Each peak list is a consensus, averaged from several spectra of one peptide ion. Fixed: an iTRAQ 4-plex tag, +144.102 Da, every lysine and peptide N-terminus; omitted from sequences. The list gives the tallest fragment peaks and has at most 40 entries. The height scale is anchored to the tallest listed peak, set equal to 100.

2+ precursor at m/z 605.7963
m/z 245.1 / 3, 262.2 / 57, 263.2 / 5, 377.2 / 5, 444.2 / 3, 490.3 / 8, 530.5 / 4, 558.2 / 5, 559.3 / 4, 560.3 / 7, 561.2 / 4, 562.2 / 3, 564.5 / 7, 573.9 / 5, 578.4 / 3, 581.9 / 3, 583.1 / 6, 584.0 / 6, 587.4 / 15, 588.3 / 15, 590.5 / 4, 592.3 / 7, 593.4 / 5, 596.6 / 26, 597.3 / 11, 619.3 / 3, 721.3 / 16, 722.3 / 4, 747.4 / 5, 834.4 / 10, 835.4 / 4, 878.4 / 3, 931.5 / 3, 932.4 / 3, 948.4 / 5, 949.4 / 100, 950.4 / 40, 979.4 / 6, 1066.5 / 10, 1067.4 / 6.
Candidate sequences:
- STMQELN[Deamidated]SR: 99%
Calculated mass: 1209.5781 Da; Stretches of unproven order: S8-R9
Interpreted peaks: 245.1 y2-NH3 | 262.2 y2 | 377.2 y3 | 490.3 y4 | 592.3 b4 | 596.6 precursor-H2O++ | 619.3 y5 | 721.3 b5 | 722.3 b5 13C | 747.4 y6 | 834.4 b6 | 835.4 b6 13C | 878.4 y7 | 931.5 b7-H2O | 932.4 b7-NH3 | 949.4 b7 | 950.4 b7 13C | 979.4 y8

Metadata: Origin (species): Arabidopsis thaliana. Acquired with CID fragmentation. Fragment masses are of low resolution, good to about 0.5 m/z.